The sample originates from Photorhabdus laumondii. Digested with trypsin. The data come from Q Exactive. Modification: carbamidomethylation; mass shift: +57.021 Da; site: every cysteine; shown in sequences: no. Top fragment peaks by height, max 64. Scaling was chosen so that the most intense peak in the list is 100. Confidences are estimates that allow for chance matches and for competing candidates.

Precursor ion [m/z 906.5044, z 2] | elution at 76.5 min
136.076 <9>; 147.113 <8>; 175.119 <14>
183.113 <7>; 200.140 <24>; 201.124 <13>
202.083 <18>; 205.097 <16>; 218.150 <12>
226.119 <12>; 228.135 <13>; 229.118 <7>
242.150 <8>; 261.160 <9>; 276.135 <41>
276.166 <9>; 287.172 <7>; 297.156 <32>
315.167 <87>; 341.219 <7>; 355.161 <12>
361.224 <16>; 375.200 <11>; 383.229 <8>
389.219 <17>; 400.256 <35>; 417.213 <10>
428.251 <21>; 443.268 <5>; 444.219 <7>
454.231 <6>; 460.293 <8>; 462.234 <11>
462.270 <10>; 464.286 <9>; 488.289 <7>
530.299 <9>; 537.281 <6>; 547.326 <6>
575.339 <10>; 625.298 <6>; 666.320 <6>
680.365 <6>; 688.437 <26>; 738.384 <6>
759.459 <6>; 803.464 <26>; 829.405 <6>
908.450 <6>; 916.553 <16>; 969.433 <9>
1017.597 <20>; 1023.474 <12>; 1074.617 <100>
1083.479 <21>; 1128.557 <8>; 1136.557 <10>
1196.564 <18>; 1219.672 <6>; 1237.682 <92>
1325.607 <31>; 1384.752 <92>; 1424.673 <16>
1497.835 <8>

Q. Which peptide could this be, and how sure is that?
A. ISNIFYGTIDLLSVTR, probability 0.99

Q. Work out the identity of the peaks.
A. y1 (175.12); y2 (276.17); y4 (462.27); y6 (688.44); y7 (803.46); y8 (916.55); y9 (1017.60); y10 (1074.62); y12 (1384.75); y13 (1497.84); b2 (201.12); b3 (315.17); b4 (428.25); b6 (738.38); b2-H2O (183.11); b3-H2O (297.16); a3 (287.17); a4 (400.26); int NI-CO (200.14); int SN (202.08); int NI (228.14); int ID (229.12); int IF (261.16); int NIF (375.20); int SNIF (462.23); imm(Y) (136.08)
Looks chimeric with: FGALVELNCETDFVAK, charge 2, m/z 906.95; its peaks: y1 (147.11); b2 (205.10); y2 (218.15); b3 (276.14); b4 (389.22); y4 (464.29); b5 (488.29); y6 (680.37); y8 (969.43); y9 (1083.48); y10 (1196.56); y11 (1325.61); y12 (1424.67)